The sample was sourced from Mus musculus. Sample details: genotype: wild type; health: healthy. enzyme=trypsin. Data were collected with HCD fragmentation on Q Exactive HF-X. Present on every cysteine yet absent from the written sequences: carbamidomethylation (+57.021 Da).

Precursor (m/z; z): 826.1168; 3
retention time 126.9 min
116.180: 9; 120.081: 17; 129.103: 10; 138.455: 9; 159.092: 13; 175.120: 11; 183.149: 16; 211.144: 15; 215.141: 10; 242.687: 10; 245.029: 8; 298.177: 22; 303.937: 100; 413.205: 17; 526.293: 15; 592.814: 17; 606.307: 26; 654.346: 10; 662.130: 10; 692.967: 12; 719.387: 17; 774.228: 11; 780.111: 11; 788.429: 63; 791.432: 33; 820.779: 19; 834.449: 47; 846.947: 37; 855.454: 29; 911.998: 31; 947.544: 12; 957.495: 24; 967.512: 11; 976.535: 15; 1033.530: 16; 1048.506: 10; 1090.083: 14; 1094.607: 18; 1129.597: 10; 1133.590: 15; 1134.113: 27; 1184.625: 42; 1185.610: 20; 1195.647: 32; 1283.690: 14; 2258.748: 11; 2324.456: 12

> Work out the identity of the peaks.
175.120 [y1] | 183.149 [a2] | 211.144 [b2] | 215.141 [internal LT] | 298.177 [b3] | 413.205 [internal PSLD] | 526.293 [b5] | 592.814 [y11²⁺] | 606.307 [y5] | 654.346 [b6] | 719.387 [y6] | 791.432 [y15²⁺] | 846.947 [y16-NH3²⁺] | 855.454 [y16²⁺] | 911.998 [y17²⁺] | 957.495 [y8] | 967.512 [y18-NH3²⁺] | 1033.530 [y19²⁺] | 1090.083 [y20²⁺] | 1133.590 [y21²⁺] | 1184.625 [y11] | 1283.690 [y12]

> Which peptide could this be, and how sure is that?
LPSLDQLQGQLVGGLTHLMAQTR
Est. probability: 99%

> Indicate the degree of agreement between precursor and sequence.
From the calculated m/z, 826.1162, an error of +0.7 ppm follows.

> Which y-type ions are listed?
y1, y5, y6, y8, y11, y12, y15, y16, y17, y19, y20 and y21.

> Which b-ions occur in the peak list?
b2, b3, b5 and b6.